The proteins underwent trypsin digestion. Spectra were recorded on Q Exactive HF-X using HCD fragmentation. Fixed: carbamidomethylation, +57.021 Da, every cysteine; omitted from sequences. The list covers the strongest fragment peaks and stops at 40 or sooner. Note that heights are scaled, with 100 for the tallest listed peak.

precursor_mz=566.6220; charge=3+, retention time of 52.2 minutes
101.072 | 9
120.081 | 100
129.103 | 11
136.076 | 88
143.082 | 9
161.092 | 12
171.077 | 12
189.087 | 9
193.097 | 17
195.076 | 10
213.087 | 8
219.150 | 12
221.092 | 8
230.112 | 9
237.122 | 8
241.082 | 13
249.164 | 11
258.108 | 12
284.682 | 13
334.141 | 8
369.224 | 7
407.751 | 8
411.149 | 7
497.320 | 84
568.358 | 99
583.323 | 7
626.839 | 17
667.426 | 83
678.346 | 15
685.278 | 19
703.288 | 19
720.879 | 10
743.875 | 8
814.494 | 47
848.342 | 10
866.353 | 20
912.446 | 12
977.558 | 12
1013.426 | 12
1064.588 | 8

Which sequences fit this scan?
QESTSTSYFVAPRPK (99%)

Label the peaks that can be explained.
a1	101.072
imm F	120.081
y1-H2O	129.103
imm Y	136.076
ST-CO internal	161.092
ST-H2O internal	171.077
ST internal	189.087
a2	230.112
b2-NH3	241.082
y4++	249.164
b2	258.108
y5++	284.682
y7++	407.751
y4	497.320
y5	568.358
y10++	583.323
y11++	626.839
y6	667.426
b7-H2O	703.288
y13++	720.879
y7	814.494
b8-H2O	866.353
y8	977.558
b9-H2O	1013.426
y9	1064.588

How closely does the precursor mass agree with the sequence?
Taking 566.6213 as the calculated m/z, the error equals +1.2 ppm.

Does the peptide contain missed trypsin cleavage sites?
No.